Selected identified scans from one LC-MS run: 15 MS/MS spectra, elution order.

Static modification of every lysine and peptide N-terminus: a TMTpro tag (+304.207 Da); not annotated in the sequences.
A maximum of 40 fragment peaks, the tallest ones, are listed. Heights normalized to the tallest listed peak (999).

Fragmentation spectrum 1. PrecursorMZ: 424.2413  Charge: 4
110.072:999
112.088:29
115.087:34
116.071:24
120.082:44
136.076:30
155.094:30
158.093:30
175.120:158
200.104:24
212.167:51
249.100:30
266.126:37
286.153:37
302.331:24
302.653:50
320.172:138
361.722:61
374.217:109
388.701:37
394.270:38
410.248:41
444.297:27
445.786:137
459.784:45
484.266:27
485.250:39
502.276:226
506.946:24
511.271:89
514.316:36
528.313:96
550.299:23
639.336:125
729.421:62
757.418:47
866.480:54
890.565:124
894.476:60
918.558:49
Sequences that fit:
#1 RFGGPVHHQAQR [0.99]
Chemical formula: C68[13C]7H117N25[15N]2O18; Precursor error: +6.8 ppm; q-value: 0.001; Organism: Mus musculus
Ion assignments: imm. H at 110.072, imm. R-NH3 at 112.088, imm. F at 120.082, y1-NH3 at 158.093, y1 at 175.120, internal QA at 200.104, internal HQ at 266.126, y2-NH3 at 286.153, y5²⁺ at 320.172, b4²⁺ at 361.722, y3 at 374.217, y6²⁺ at 388.701, b5²⁺ at 410.248, b6²⁺ at 459.784, y4-H2O at 484.266, y4-NH3 at 485.250, y4 at 502.276, b7²⁺ at 528.313, y5 at 639.336, a6 at 890.565, b6 at 918.558

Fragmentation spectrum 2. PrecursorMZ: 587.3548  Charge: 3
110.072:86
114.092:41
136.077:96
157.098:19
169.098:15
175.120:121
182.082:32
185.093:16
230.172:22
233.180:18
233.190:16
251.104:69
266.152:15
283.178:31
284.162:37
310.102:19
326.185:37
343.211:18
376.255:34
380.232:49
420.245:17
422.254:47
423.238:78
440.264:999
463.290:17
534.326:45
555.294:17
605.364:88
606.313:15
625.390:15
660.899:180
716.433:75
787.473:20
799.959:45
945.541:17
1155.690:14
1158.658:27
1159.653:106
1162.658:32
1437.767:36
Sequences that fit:
#1 ASAAPAKDPPAR [0.99]
Chemical formula: C65[13C]14H132N18[15N]4O22; Precursor error: +10.7 ppm; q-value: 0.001; Organism: Mus musculus
Ion assignments: internal AP at 169.098, y1 at 175.120, internal PPA at 266.152, y3-NH3 at 326.185, y3 at 343.211, b1 at 376.255, y4-H2O at 422.254, y4-NH3 at 423.238, y4 at 440.264, b2 at 463.290, b3 at 534.326, y5 at 555.294, b4 at 605.364, b8²⁺ at 660.899, internal PAKD at 716.433, y8 at 1155.690

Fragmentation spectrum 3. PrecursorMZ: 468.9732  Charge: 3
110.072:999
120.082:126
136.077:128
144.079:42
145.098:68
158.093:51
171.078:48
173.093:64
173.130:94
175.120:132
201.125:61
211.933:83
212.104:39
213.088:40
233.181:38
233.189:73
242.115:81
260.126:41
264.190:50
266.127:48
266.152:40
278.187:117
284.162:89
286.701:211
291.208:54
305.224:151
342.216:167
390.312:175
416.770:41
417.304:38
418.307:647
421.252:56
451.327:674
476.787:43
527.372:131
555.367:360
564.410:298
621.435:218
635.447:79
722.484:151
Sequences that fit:
#1 IHQTGLK [0.99]
Chemical formula: C51[13C]14H111N13[15N]4O16; Precursor error: +16.5 ppm; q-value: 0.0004; Organism: Mus musculus
Ion assignments: imm. H at 110.072, internal HQ at 266.127, b2²⁺ at 278.187, b3²⁺ at 342.216, a1 at 390.312, y5-H2O²⁺ at 416.770, b1 at 418.307, b5²⁺ at 421.252, y1 at 451.327, a2 at 527.372, b2 at 555.367, y2 at 564.410, y3 at 621.435, y4 at 722.484

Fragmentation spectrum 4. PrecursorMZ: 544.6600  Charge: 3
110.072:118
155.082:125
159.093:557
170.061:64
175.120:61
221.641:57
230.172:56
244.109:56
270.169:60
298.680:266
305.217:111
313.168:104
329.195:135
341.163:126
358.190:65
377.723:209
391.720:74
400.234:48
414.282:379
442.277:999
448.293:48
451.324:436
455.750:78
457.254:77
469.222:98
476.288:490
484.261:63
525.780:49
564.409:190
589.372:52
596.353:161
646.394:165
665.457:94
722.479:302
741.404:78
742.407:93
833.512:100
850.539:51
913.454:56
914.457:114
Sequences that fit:
#1 HPGWQGTLK [0.99]
Chemical formula: C63[13C]14H120N16[15N]4O18; Precursor error: +8.6 ppm; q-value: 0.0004; Organism: Mus musculus
Ion assignments: imm. H at 110.072, internal PG at 155.082, imm. W at 159.093, b1²⁺ at 221.641, internal GW at 244.109, b2²⁺ at 270.169, b3²⁺ at 298.680, whole tag at 305.217, internal PGW at 341.163, b4²⁺ at 391.720, a1 at 414.282, b1 at 442.277, y1 at 451.324, b5²⁺ at 455.750, internal PGWQ at 469.222, b6²⁺ at 484.261, b7-H2O²⁺ at 525.780, y2 at 564.409, b3 at 596.353, y3 at 665.457, y4 at 722.479, y5-NH3 at 833.512, y5 at 850.539

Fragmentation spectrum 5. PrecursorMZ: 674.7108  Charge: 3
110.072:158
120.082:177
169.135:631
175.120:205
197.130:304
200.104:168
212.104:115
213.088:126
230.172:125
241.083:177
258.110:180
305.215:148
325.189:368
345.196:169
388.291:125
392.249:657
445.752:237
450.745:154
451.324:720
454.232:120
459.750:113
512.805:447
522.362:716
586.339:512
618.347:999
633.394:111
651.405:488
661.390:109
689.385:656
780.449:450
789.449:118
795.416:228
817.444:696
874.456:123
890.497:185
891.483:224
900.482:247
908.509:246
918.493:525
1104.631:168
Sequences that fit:
#1 SPEAQTPVQEEAK [0.99]
Chemical formula: C75[13C]14H146N18[15N]4O30; Precursor error: +8.9 ppm; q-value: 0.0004; Organism: Mus musculus
Ion assignments: internal PV-CO at 169.135, internal PV at 197.130, internal AQ at 200.104, internal QE at 258.110, whole tag at 305.215, internal PVQ at 325.189, b1 at 392.249, y5-H2O²⁺ at 445.752, y1 at 451.324, internal PVQE at 454.232, y2 at 522.362, b3 at 618.347, y3-H2O at 633.394, y3 at 651.405, a4 at 661.390, b4 at 689.385, y4 at 780.449, a5 at 789.449, b5 at 817.444, y5-H2O at 890.497, y5-NH3 at 891.483, b6-H2O at 900.482, y5 at 908.509, b6 at 918.493, y7 at 1104.631

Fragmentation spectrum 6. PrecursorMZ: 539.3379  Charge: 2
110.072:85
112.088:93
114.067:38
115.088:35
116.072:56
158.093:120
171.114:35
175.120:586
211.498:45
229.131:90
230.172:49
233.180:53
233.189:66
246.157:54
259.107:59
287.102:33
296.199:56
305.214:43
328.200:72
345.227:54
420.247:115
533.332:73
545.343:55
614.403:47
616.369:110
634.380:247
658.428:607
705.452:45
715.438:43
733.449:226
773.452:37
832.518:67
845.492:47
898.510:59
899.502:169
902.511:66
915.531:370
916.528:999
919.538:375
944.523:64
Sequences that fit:
#1 DITVVAR [0.99]
Chemical formula: C41[13C]7H85N11[15N]2O14; Precursor error: +9.1 ppm; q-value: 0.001; Organism: Mus musculus
Ion assignments: imm. R-NH3 at 112.088, y1-NH3 at 158.093, internal VA at 171.114, y1 at 175.120, y2-NH3 at 229.131, y2 at 246.157, y3-NH3 at 328.200, y3 at 345.227, b1 at 420.247, b2 at 533.332, y5 at 545.343, b3-H2O at 616.369, b3 at 634.380, y6 at 658.428, a4 at 705.452, b4-H2O at 715.438, b4 at 733.449, b5 at 832.518

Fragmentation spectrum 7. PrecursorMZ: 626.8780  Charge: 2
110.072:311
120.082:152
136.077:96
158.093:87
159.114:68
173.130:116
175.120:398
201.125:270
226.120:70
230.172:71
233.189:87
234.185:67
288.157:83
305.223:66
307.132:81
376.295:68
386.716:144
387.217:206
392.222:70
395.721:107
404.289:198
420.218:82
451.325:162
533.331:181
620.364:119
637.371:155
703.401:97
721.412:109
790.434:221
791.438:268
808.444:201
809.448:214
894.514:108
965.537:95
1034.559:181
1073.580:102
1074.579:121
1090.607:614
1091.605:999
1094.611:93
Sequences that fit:
#1 NAFVTGIAR [0.90]
Chemical formula: C50[13C]7H94N14[15N]2O15; Precursor error: +12.3 ppm; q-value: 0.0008
Ion assignments: imm. F at 120.082, y1-NH3 at 158.093, y1 at 175.120, b3 at 637.371, b6 at 894.514

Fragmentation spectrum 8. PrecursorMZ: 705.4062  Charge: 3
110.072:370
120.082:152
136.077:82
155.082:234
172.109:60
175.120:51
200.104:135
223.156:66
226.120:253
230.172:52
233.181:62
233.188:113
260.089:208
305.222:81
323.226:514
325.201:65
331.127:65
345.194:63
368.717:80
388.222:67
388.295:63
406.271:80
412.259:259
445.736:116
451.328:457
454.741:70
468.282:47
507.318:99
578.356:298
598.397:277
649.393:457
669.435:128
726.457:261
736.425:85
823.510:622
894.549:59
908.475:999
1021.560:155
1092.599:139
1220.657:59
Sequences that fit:
#1 TTAASGDLAQAPGAFK [0.99]
Chemical formula: C81[13C]14H154N20[15N]4O29; Precursor error: +14.3 ppm; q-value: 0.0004; Organism: Mus musculus
Ion assignments: imm. F at 120.082, internal PG at 155.082, internal AQ-CO at 172.109, internal AQ at 200.104, internal APG at 226.120, internal SGD at 260.089, internal ASGD at 331.127, b1 at 406.271, y5²⁺ at 412.259, y1 at 451.328, b2 at 507.318, b3 at 578.356, y2 at 598.397, b4 at 649.393, y3 at 669.435, y4 at 726.457, b5 at 736.425, y5 at 823.510, y6 at 894.549, b7 at 908.475, b8 at 1021.560, b9 at 1092.599, b10 at 1220.657

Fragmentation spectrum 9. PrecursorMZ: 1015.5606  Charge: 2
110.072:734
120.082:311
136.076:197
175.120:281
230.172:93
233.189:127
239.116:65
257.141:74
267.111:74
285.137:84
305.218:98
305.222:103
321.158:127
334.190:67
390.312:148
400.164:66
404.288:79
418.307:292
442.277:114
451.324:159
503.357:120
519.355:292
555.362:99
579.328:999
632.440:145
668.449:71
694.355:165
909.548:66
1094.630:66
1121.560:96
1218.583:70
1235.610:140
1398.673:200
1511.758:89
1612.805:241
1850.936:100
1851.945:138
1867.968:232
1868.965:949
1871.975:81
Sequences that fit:
#1 LTIYNANIEDAGIYR [0.99]
Chemical formula: C85[13C]7H145N21[15N]2O28; Precursor error: +12.9 ppm; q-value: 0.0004; Organism: Mus musculus
Ion assignments: imm. Y at 136.076, y1 at 175.120, whole tag at 305.218, y2-NH3 at 321.158, b1 at 418.307, b2 at 519.355, y5 at 579.328, b3 at 632.440, y6 at 694.355, b5 at 909.548, b7 at 1094.630, y10 at 1121.560, y11-NH3 at 1218.583, y11 at 1235.610, y12 at 1398.673, y13 at 1511.758, y14 at 1612.805

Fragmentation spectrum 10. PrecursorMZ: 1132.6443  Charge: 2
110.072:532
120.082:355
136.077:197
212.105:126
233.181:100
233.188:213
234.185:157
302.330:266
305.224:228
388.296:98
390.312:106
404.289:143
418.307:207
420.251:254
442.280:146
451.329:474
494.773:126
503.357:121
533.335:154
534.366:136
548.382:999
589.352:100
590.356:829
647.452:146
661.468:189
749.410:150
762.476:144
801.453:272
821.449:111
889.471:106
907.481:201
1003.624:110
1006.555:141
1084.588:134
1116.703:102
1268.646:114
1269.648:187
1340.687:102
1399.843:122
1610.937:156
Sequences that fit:
#1 IGDPNPWLQIDLM[Oxidation]K [0.90]
Chemical formula: C91[13C]14H168N20[15N]4O28S; Precursor error: +9.2 ppm; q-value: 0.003; Organism: Mus musculus
Ion assignments: y1 at 451.329, b3 at 590.356, b5 at 801.453, b7 at 1084.588

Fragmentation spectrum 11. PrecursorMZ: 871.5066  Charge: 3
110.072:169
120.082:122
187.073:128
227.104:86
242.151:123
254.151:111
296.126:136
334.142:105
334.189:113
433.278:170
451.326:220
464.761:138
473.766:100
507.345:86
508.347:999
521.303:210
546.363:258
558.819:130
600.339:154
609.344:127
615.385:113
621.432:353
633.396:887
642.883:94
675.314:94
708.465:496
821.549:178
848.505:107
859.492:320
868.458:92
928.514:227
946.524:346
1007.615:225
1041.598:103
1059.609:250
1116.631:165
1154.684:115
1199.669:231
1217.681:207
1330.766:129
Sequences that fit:
#1 QLSPESLGTLQFGELSLGK [0.99]
Chemical formula: C105[13C]14H196N24[15N]4O36; Precursor error: +10.0 ppm; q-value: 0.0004; Organism: Mus musculus
Ion assignments: imm. F at 120.082, internal GE at 187.073, internal PE at 227.104, internal LQ at 242.151, internal FGE at 334.142, b1 at 433.278, y1 at 451.326, y2 at 508.347, b2 at 546.363, b3-H2O at 615.385, y3 at 621.432, b3 at 633.396, y4 at 708.465, y5 at 821.549, b5 at 859.492, b6-H2O at 928.514, b6 at 946.524, y7 at 1007.615, b7-H2O at 1041.598, b7 at 1059.609, b8 at 1116.631, y8 at 1154.684, b9-H2O at 1199.669, b9 at 1217.681, b10 at 1330.766

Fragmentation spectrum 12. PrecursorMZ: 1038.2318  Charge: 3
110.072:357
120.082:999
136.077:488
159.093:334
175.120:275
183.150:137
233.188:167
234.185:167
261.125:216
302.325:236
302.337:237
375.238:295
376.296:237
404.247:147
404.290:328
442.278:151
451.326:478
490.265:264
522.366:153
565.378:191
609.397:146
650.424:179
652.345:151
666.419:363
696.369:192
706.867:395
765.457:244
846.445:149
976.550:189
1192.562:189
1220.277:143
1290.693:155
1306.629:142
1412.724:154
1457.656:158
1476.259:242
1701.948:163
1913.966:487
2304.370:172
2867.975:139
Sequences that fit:
#1 VFVDNFDRDPSLIWQYFGSAK [0.99]
Chemical formula: C134[13C]14H216N30[15N]4O39; Precursor error: +13.5 ppm; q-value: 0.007; Organism: Mus musculus
Ion assignments: imm. F at 120.082, imm. Y at 136.077, imm. W at 159.093, a1 at 376.296, b1 at 404.290, y1 at 451.326, y2 at 522.366, y3 at 609.397, b3 at 650.424, y4 at 666.419, b9²⁺ at 706.867, b4 at 765.457, b12-H2O²⁺ at 846.445, y6 at 976.550, y8 at 1290.693, b9 at 1412.724

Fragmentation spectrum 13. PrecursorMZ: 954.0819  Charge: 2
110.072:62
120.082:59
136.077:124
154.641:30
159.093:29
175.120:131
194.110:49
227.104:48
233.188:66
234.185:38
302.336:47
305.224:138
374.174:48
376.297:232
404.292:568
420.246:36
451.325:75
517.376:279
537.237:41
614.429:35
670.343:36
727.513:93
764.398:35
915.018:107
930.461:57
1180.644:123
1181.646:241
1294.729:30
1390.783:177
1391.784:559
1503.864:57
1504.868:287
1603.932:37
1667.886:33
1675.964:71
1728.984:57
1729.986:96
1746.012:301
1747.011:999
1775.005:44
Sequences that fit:
#1 VLPIPEFYVGSILR [0.90]
Chemical formula: C86[13C]7H148N18[15N]2O22; Precursor error: +12.6 ppm; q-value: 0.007; Organism: Mus musculus
Ion assignments: imm. F at 120.082, imm. Y at 136.077, y1 at 175.120, a1 at 376.297, b1 at 404.292, b2 at 517.376, b3 at 614.429, b4 at 727.513, y10 at 1180.644, y12 at 1390.783, y13 at 1503.864

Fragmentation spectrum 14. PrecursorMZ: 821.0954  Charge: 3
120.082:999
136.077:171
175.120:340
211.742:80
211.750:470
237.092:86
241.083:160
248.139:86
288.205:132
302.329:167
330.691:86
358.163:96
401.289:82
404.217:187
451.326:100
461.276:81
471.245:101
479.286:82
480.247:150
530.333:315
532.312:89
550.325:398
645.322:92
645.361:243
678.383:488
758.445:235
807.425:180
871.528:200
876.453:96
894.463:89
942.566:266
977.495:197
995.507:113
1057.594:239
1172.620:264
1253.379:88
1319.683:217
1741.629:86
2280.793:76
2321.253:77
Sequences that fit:
#1 SSAQESTFFDDALIDELLR [0.99]
Chemical formula: C102[13C]7H170N24[15N]2O38; Precursor error: +12.1 ppm; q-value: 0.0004; Organism: Mus musculus
Ion assignments: imm. F at 120.082, y1 at 175.120, y2 at 288.205, internal IDE at 358.163, y3 at 401.289, b2-H2O at 461.276, internal LIDE at 471.245, b2 at 479.286, y4 at 530.333, b3-H2O at 532.312, b3 at 550.325, y5 at 645.361, b4 at 678.383, y6 at 758.445, b5 at 807.425, y7 at 871.528, b6-H2O at 876.453, b6 at 894.463, y8 at 942.566, b7-H2O at 977.495, b7 at 995.507, y9 at 1057.594, y10 at 1172.620, y11 at 1319.683

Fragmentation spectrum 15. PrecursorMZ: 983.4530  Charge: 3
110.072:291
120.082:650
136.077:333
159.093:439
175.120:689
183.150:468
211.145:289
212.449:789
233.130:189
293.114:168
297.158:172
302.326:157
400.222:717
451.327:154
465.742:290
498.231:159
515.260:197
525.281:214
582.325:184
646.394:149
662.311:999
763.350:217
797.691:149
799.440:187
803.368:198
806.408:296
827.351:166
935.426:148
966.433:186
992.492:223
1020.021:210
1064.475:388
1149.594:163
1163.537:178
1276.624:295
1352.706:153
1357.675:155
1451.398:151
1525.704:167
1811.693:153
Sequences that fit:
#1 ELHDMFMDMAM[Oxidation]LVESQGEMIDR [0.85]
#2 something unlisted [0.15]
Chemical formula: C117[13C]7H199N29[15N]2O41S5; Precursor error: +5.2 ppm; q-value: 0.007; Organism: Mus musculus
Ion assignments: imm. H at 110.072, imm. F at 120.082, y1 at 175.120, b4²⁺ at 400.222, b5²⁺ at 465.742, b8²⁺ at 662.311, b10²⁺ at 763.350, b4 at 799.440, y8 at 935.426, y9 at 1064.475, y10 at 1163.537, y11 at 1276.624, b10 at 1525.704

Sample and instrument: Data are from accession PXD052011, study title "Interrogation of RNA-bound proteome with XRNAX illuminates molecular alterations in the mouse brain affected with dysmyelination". Species of origin: Mus musculus. The protease used was trypsin. Instrument: Q Exactive HF-X (fragmentation by HCD).